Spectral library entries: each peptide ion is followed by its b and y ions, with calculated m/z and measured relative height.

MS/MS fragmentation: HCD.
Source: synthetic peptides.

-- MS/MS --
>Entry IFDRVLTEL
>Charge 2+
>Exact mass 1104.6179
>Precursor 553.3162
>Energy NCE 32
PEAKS
132.102	390 y1
261.160	70 b2
316.182	40 b5++
362.192	50 y3
372.724	20 b6++
532.288	210 b4
631.356	250 b5
730.446	110 y6
744.440	540 b6
845.488	1000 b7
974.531	740 b8
992.541	660 y8

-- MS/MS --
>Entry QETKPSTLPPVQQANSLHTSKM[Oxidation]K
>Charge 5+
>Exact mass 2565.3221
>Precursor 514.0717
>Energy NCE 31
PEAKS
147.113	100 y1
258.108	50 b2
294.148	100 y2
359.156	20 b3
374.195	30 y6++
422.243	100 y3
443.237	1000 b8++
474.253	170 y8++
487.251	30 b4
491.764	610 b9++
509.275	80 y4
531.274	310 y9++
540.290	160 b10++
561.294	140 y15+++
566.793	430 y10++
584.304	30 b5
589.824	170 b11++
610.323	120 y5
630.822	340 y11++
694.851	200 y12++
744.385	50 y13++
747.382	110 y6
772.384	20 b7
792.912	30 y14++
841.438	20 y15++
860.466	20 y7
885.468	110 b8
947.498	60 y8
948.504	30 y17++
1061.541	40 y9
1132.578	30 y10

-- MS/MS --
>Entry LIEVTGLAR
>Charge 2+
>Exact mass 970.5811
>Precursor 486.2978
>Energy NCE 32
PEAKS
175.119	80 y1
227.175	290 b2
246.156	40 y2
259.158	30 y5++
356.218	110 b3
359.240	20 y3
416.262	150 y4
517.309	340 y5
616.378	320 y6
745.420	1000 y7
858.504	70 y8